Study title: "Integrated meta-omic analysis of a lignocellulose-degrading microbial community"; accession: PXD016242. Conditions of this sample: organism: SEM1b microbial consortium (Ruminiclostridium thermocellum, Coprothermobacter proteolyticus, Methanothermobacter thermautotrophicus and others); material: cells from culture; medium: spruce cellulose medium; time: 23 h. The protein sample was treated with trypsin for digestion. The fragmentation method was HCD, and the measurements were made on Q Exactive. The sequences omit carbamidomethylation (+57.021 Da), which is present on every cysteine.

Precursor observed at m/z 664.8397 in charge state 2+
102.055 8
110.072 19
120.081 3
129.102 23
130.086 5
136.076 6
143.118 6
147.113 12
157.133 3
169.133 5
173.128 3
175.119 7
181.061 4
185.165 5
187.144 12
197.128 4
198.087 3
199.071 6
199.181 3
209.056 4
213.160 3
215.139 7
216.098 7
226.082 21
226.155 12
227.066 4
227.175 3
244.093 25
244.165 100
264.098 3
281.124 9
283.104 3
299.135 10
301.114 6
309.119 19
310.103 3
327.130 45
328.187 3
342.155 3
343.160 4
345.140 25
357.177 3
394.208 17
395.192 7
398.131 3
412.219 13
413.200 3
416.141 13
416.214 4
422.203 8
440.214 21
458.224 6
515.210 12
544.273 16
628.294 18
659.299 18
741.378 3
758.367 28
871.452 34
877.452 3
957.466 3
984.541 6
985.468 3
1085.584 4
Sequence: ENTIIVDGAGDPK, secure
Modified residues: none
Elemental formula: C56H93N15O22
Theoretical neutral mass: 1327.6620 Da
Precursor mass error: +2.2 ppm
Share of listed intensity explained: 67%
Cleavages seen: 9 of 12
Neutral mass: 1327.665 Da
Order not shown by the fragments: E1-N2, G8-A9, G10-D11
Peak labels:
102.055	a1
129.102	y1-18
130.086	y1-17
147.113	y1
185.165	int(IV-28)
187.144	int(TI-28)
197.128	int(TI-18)
199.181	int(II-28)
213.160	int(IV)
215.139	int(TI)
216.098	a2
226.082	b2-18
226.155	y2-18
227.066	b2-17
227.175	int(II)
244.093	b2
244.165	y2
301.114	int(DGAG)
327.130	b3-18
328.187	int(IVD)
343.160	int(VDGA)
345.140	b3
416.214	y4
440.214	b4-18
458.224	b4
544.273	y6
659.299	y7
758.367	y8
871.452	y9
984.541	y10
1085.584	y11